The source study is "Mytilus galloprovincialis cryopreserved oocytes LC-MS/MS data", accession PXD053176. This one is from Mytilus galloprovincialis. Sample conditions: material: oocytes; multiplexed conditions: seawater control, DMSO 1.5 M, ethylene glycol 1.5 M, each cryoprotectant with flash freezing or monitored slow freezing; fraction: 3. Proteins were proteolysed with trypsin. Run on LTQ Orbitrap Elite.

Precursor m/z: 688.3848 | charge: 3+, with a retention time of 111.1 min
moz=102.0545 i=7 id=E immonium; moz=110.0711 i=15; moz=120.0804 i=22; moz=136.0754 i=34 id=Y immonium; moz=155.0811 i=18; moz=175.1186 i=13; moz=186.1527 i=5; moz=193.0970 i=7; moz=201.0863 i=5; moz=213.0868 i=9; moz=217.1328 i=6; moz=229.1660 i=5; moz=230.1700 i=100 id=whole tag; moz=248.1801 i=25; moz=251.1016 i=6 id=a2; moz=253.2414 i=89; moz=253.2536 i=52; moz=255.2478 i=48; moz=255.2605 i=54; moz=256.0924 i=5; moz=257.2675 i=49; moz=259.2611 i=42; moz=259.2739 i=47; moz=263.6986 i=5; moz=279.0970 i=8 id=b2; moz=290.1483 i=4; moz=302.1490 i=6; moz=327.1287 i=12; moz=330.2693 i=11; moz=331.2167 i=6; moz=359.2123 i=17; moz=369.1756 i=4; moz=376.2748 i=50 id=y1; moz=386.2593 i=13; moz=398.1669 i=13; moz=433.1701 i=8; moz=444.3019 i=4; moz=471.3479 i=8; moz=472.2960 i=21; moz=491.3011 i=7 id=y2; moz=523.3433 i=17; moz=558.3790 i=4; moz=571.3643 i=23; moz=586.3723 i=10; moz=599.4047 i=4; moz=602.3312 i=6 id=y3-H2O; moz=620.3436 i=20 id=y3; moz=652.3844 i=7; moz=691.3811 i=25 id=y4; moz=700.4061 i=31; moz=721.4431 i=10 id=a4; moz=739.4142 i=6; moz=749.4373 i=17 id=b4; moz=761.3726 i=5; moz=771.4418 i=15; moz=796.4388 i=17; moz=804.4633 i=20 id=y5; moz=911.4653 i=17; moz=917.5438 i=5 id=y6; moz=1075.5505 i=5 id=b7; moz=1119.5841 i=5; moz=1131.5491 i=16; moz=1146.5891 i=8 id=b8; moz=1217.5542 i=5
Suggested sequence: YDLK[TMT6plex]PDNAILAEDK[TMT6plex]
Posterior probability: 0.99
PTMs: a TMT 6/10/11-plex tag on K4 and a TMT 6/10/11-plex tag on K14 | Chemical formula: C87[13C]8H153N19[15N]2O29 | Precursor mass error: -1.3 ppm | Bonds covered: 9 of 13 | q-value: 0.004 | Observed mass: 2062.133 Da